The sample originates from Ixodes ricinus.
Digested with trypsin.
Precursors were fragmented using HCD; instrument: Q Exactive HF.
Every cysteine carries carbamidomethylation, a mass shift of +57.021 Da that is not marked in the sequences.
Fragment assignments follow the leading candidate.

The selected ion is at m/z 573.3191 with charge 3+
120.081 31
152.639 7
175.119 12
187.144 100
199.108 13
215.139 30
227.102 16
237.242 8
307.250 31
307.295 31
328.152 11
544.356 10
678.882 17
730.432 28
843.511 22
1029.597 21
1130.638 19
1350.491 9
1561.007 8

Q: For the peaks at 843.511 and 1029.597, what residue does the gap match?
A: The observed gap, 186.086, agrees with the residue mass of tryptophan (W), 186.079.

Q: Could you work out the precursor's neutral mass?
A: 1716.935 Da, the result of (m/z minus 1.00728) times 3.

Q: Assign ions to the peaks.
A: [(175.119, "y1 +R"), (544.356, "y4 +QIK"), (730.432, "y5 +W"), (843.511, "y6 +L"), (1029.597, "y7 +W"), (1130.638, "y8 +T"), (678.882, "y10²⁺ +PE"), (215.139, "b2 +TL"), (187.144, "a2"), (199.108, "internal PE-CO"), (227.102, "internal PE"), (328.152, "internal PET"), (120.081, "imm F")]

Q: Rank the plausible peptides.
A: TLFPETWLWQIKR
Reliability: 99%

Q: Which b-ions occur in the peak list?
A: b2.

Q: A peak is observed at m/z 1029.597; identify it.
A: The ion y7 gives the peak at m/z 1029.597; it corresponds to the last 7 residues (WLWQIKR), charge 1+.

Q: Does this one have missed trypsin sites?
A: missed=1; after K12.